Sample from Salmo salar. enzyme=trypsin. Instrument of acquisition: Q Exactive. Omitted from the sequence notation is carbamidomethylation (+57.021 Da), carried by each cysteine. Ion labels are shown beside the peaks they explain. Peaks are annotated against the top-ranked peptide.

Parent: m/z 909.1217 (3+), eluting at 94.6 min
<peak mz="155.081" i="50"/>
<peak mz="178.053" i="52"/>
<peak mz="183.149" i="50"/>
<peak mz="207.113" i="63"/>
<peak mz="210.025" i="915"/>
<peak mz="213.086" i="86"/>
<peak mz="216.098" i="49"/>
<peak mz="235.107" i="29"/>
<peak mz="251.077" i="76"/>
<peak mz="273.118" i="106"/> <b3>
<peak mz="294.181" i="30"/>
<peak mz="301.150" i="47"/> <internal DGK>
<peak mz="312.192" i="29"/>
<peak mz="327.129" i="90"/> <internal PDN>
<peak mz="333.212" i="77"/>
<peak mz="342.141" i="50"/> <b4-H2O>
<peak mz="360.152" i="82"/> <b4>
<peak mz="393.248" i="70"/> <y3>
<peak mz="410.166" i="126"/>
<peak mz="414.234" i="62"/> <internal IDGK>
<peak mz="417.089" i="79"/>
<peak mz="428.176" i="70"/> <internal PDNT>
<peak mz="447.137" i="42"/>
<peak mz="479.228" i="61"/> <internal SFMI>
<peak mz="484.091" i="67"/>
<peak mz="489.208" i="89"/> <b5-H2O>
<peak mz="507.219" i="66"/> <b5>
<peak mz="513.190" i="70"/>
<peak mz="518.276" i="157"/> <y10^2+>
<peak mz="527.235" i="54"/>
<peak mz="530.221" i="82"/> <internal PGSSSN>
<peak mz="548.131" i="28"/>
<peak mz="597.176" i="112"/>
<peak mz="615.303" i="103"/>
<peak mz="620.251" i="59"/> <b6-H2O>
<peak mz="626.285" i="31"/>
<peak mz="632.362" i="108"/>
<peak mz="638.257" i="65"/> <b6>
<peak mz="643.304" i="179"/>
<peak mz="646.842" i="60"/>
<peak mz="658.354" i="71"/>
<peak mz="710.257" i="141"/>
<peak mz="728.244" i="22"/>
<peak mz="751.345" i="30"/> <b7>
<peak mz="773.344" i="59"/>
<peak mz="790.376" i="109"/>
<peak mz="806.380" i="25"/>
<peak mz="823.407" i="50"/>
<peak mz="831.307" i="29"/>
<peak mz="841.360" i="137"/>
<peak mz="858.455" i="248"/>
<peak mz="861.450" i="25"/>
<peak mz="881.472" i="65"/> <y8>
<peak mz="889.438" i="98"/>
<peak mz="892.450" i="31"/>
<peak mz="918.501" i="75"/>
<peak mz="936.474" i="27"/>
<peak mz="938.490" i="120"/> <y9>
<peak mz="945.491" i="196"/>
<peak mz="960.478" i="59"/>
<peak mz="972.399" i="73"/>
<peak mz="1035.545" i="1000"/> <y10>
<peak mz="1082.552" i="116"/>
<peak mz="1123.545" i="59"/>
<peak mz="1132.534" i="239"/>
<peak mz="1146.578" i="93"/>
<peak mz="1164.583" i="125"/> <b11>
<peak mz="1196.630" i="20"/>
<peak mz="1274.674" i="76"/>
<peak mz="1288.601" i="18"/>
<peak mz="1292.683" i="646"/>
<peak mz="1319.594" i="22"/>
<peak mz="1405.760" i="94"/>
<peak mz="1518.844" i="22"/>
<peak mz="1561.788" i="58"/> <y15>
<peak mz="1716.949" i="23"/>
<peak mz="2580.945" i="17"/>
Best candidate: SGQSFMIDGKLPDNTVPGSSSNIFVK [probable, 90%]
Modified residues: none
Calculated monoisotopic mass: 2724.3429 Da
Mass error: +0.1 ppm
Protein: Complement C4 (LOC106573398, A0ABM3EVL7)
Location: 944-969
Taxon: Salmo salar
Order taken from the database: S1-Q3, D8-L11, P12-V16, S19-I23, F24-K26